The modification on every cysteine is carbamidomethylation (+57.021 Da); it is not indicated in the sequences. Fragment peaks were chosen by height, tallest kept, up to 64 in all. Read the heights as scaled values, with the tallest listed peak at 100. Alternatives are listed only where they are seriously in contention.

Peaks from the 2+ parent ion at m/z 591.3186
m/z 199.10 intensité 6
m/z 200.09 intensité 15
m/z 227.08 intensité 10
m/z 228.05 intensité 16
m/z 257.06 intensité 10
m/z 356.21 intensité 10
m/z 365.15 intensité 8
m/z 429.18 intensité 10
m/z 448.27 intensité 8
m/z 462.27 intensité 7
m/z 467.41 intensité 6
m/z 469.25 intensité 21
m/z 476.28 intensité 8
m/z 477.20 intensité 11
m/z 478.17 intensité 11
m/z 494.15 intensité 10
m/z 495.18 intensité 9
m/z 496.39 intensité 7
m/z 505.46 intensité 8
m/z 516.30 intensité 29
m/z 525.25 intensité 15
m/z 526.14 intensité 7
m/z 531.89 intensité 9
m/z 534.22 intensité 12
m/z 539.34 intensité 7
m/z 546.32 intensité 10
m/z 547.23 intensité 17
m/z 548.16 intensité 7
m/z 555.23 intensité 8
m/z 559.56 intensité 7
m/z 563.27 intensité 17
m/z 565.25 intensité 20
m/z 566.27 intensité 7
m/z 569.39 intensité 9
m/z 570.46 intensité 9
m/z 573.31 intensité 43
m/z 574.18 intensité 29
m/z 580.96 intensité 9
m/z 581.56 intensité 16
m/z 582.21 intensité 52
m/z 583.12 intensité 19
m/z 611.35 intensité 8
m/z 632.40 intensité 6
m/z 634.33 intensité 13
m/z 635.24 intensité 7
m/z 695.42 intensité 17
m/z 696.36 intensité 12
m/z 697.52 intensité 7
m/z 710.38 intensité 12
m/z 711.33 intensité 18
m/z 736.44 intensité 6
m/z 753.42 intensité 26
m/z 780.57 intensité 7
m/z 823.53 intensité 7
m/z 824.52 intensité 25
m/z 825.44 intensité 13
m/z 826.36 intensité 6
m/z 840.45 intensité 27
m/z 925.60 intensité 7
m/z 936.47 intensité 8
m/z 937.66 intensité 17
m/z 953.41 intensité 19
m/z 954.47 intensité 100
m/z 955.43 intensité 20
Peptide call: NLNSGLNLVHT
Confidence: 99%
Precursor error: +2.2 ppm | Matched intensity: 41% | Bond coverage: 8 of 10 | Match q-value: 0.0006 | From protein: TonB-dependent receptor (MXAN_4746, Q1D365) | Protein positions: 494-504 | Protein's organism: Myxococcus xanthus | Measured neutral mass: 1180.623 Da
Peak assignments: 200.09 -> a2+; 228.05 -> b2+; 257.06 -> y2+; 356.21 -> y3+; 429.18 -> b4+; 469.25 -> y4+; 534.22 -> y10++; 565.25 -> y5-H2O+; 582.21 -> prec-H2O++; 696.36 -> y6+; 697.52 -> y6+ isotope; 736.44 -> y7-NH3+; 753.42 -> y7+; 826.36 -> b8+; 840.45 -> y8+; 925.60 -> b9+; 936.47 -> y9-H2O+; 954.47 -> y9+; 955.43 -> y9+ isotope

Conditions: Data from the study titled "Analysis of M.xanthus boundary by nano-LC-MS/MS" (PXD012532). The sample originates from Myxococcus xanthus DK 1622. Conditions of this sample: strain: DK1622; material: colony cells from interaction zone; medium: CTT agar (1.5%); pairing: wild type with wild type (non-boundary); genotype: wild type. Protease: trypsin. The instrument in this experiment was LTQ Orbitrap Velos; ions were fragmented by CID. Expect fragment mass errors of up to 0.5 m/z.